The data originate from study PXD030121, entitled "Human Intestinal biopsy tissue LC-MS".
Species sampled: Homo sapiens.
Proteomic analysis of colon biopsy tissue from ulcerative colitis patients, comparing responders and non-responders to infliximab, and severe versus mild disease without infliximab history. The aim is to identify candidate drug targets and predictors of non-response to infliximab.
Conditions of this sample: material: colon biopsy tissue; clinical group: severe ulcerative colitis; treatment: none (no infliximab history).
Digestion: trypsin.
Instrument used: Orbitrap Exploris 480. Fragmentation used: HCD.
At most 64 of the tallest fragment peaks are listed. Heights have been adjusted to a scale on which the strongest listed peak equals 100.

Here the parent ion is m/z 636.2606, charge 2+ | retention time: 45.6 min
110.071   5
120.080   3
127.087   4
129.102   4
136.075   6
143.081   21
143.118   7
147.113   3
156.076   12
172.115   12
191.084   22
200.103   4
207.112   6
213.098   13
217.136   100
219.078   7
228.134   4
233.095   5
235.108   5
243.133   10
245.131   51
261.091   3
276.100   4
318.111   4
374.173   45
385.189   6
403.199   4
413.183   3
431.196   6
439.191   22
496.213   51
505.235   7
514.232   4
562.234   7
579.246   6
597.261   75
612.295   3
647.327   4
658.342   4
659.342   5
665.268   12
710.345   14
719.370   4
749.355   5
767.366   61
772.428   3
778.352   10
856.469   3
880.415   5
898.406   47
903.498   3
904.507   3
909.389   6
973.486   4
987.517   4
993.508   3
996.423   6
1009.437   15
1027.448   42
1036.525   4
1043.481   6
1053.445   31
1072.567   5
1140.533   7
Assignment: SMGSMIC[Carbamidomethyl]GWDK - fairly confident
Mods: carbamidomethylation on C7 | Formula: C52H82N14O17S3 | Error: -6.1 ppm | Backbone bonds with an ion: 7 of 10 | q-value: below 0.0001 | From protein: Proteasome subunit beta type-8 (PSMB8, P28062) | Taxon: Homo sapiens | Observed mass: 1270.507 Da | Termini: one end was not made by the enzyme
Annotated peaks:
ion	m/z
y9	1053.445
a2	191.084
y5	665.268
y6	778.352
b2	219.078
y4	505.235
y8	996.423
y7	909.389
y1-H2O	129.102
b3	276.100
y1	147.113